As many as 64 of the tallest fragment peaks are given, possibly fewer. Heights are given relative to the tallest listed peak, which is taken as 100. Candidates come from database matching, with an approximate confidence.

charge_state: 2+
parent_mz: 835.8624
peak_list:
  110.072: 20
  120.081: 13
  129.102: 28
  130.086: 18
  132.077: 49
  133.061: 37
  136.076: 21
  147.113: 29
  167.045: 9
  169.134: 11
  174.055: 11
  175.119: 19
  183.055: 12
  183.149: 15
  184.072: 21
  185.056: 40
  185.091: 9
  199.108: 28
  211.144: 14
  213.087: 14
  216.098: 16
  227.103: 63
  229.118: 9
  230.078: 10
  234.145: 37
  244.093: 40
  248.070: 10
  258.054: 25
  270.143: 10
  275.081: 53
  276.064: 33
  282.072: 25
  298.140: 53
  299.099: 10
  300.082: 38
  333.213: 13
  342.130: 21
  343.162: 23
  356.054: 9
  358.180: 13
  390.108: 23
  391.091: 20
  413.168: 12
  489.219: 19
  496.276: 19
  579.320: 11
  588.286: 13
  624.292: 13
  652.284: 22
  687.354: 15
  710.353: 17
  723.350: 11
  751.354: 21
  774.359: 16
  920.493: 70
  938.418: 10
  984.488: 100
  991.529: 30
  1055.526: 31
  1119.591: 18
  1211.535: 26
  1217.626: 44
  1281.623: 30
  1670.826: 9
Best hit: NC[Carbamidomethyl]DPEAPLMM[Oxidation]YVSK
Match probability: 50%
Other possibilities: NC[Carbamidomethyl]DPEAPLM[Oxidation]MYVSK (confidence 50%)
Neutral mass: 1669.710 Da
Annotated peaks (top candidate): y8 = 984.488, y8-CH4SO = 920.493, PEA internal = 298.140, b2 = 275.081, y11-CH4SO = 1217.626, y2 = 234.145, y9 = 1055.526, y9-CH4SO = 991.529, y11 = 1281.623, y1 = 147.113, y1-H2O = 129.102, b2-NH3 = 258.054, b3 = 390.108, PLMM[Oxidation]Y internal = 652.284, PLMM[Oxidation]YV internal = 751.354, imm Y = 136.076, DPE internal = 342.130, y4 = 496.276, PLMM[Oxidation] internal = 489.219, y1-NH3 = 130.086, y6-CH4SO = 710.353, y6 = 774.359, y3 = 333.213, DPEA internal = 413.168

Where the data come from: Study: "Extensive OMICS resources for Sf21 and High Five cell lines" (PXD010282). The study's record names Spodoptera frugiperda and Trichoplusia ni. Experimental condition: strain: Sf21; material: cells; extract: tryptic peptides, high pH reversed-phase prefractionated; method: MaxQuant Andromeda peak list, HCD FTMS. Proteolysis: trypsin. Note that fragments of known charge are reported as if singly charged.